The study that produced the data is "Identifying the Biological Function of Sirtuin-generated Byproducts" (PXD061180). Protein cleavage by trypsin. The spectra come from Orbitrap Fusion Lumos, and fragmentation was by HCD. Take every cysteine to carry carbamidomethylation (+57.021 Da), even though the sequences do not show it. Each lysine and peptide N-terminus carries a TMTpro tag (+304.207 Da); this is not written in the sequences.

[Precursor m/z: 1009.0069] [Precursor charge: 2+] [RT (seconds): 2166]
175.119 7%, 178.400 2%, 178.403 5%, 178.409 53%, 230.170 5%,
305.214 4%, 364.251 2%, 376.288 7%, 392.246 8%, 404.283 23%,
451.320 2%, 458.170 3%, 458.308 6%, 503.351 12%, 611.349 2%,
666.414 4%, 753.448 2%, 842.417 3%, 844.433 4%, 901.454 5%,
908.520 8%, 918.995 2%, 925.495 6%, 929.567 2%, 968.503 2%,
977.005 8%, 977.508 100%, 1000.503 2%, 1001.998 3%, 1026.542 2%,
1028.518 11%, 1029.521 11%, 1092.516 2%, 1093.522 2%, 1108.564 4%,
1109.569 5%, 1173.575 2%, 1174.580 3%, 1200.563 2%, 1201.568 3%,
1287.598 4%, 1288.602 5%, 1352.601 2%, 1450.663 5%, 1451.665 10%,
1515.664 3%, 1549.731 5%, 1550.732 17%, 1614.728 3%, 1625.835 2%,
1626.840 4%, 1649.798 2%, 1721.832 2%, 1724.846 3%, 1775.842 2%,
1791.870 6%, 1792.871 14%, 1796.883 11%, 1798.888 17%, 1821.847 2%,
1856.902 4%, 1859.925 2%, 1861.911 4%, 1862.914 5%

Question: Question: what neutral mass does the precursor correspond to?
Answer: 2015.999 Da [(m/z − 1.00728) × 2].

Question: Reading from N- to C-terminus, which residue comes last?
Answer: Arginine, R.

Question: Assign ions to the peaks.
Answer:
mz,ion
175.12,y1
305.21,cleaved tag
376.29,a1
404.28,b1
458.31,y4
503.35,b2
666.41,b3
753.45,b4
844.43,y7
925.50,b6
977.01,prec-CH4SO++
1026.54,b7
1028.52,y9-CH4SO
1029.52,y9-CH4SO iso1
1092.52,y9
1093.52,y9 iso1
1173.58,b8
1174.58,b8 iso1
1200.56,y11-CH4SO
1201.57,y11-CH4SO iso1
1287.60,y12-CH4SO
1288.60,y12-CH4SO iso1
1450.66,y13-CH4SO
1549.73,y14-CH4SO

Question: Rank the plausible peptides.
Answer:
1. VVYSGDTM[Oxidation]PCEALVR 0.99